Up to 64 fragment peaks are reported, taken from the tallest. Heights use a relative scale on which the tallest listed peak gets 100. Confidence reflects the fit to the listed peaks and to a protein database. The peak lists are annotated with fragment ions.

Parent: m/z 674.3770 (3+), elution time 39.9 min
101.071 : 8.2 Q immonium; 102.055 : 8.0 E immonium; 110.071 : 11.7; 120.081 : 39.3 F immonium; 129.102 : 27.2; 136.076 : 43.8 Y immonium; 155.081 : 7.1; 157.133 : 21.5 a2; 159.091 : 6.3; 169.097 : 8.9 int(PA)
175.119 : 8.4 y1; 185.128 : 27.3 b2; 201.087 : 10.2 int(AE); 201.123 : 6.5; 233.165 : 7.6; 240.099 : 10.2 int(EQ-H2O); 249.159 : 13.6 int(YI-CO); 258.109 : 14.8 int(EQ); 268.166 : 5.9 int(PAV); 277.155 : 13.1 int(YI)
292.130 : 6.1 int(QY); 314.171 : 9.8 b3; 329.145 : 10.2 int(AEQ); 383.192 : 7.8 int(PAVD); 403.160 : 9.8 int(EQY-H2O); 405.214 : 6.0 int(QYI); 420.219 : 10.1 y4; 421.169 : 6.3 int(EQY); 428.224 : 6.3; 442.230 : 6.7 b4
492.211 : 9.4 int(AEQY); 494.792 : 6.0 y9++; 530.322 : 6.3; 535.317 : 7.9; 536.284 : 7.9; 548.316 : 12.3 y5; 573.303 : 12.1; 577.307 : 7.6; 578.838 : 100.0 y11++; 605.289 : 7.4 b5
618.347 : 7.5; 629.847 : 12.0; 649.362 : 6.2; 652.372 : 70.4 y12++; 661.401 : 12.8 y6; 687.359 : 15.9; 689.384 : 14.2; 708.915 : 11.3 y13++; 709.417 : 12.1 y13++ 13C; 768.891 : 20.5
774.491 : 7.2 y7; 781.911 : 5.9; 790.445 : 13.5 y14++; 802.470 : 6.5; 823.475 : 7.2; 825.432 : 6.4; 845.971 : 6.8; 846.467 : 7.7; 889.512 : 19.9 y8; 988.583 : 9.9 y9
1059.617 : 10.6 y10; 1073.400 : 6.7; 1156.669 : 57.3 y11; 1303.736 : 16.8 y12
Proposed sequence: IAEQYIFPAVDILKSGTR (almost certain, 99%)
Mods: none; Elemental formula: C93H149N23O27; Theoretical neutral mass: 2020.0993 Da; Mass error: +4.9 ppm; Matched intensity: 74%; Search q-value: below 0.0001; Protein's organism: Akkermansia muciniphila

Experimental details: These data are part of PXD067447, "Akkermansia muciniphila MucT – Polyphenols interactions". Biological source: Akkermansia muciniphila ATCC BAA-835. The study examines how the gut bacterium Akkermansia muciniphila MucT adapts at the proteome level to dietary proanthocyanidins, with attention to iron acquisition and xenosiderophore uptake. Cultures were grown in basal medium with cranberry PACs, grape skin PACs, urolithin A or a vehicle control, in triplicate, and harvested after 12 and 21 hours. Sample conditions: strain: MucT (ATCC BAA-835); material: cells; medium: basal medium; treatment: vehicle control; time: 21 h. The digestion used trypsin. Data were collected with HCD fragmentation on Orbitrap Exploris 480.